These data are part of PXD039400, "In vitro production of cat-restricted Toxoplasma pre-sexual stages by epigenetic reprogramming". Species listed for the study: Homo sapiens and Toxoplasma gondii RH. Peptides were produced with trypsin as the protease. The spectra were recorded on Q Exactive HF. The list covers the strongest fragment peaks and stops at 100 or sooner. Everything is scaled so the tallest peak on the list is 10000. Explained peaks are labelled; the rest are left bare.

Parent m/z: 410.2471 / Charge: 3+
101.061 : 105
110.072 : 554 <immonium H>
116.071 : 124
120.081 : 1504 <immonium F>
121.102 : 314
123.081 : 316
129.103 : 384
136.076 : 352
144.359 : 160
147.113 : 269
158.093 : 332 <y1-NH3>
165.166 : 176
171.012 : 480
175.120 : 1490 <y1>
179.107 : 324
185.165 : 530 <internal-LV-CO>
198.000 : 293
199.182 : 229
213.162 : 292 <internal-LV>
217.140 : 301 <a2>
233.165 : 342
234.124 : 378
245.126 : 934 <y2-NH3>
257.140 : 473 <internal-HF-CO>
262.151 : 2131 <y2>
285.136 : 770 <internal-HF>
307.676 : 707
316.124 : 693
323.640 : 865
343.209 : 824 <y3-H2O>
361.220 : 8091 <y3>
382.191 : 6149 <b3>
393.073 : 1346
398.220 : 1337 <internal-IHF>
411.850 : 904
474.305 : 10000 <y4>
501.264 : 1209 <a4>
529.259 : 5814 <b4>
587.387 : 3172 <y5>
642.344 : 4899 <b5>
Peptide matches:
1. MIHFLLLVSR, probability 99%
Modified residues: none
Formula: C58H97N15O12S
Calculated mass: 1227.7162 Da
Mass error: +2.7 ppm
Share of listed intensity explained: 85%